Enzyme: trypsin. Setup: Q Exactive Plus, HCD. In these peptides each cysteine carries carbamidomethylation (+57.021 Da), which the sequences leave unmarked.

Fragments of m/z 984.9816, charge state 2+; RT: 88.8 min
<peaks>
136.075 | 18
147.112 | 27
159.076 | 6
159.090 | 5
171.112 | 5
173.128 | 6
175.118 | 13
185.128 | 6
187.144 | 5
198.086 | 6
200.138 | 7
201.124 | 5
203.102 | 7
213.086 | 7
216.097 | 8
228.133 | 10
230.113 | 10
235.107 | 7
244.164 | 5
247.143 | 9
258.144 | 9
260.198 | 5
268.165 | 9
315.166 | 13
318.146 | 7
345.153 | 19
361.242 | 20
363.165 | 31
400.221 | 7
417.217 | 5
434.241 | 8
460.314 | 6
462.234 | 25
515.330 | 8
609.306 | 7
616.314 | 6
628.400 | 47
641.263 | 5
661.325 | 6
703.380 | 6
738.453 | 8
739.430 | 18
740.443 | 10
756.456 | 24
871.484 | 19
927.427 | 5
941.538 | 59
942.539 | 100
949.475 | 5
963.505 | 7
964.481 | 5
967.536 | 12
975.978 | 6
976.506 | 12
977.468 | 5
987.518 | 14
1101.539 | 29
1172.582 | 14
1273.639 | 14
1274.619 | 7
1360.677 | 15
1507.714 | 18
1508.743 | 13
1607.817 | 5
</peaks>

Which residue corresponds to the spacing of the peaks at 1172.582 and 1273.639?
Here the gap is 101.057, a match for threonine (T) with its residue mass of 101.048.

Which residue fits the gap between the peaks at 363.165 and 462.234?
The spacing comes out at 99.069. That corresponds to valine (V), residue mass 99.068.

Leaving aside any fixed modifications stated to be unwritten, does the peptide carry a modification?
Reportable modification: yes; deamidation on N11.

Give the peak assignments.
147.112 -> y1, 260.198 -> y2, 361.242 -> y3, 460.314 -> y4, 628.400 -> y6, 756.456 -> y7, 871.484 -> y8, 1101.539 -> y10, 1172.582 -> y11, 1273.639 -> y12, 1360.677 -> y13, 1507.714 -> y14, 235.107 -> b2, 363.165 -> b3, 462.234 -> b4, 609.306 -> b5, 738.453 -> y7-H2O, 739.430 -> y7-NH3, 345.153 -> b3-H2O, 434.241 -> a4, 975.978 -> parent-H2O++, 171.112 -> int. AV, 173.128 -> int. VT-CO, 198.086 -> int. SQ-H2O, 200.138 -> int. QV-CO, 201.124 -> int. VT, 216.097 -> int. SQ, 228.133 -> int. QV, 247.143 -> int. VF, 268.165 -> int. PAV, 315.166 -> int. SQV

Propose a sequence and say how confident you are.
FSQVFSTADDN[Deamidated]QPAVTIK
Reliability: confident

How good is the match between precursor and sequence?
Using the theoretical m/z of 984.9811, one obtains an error of +0.5 ppm.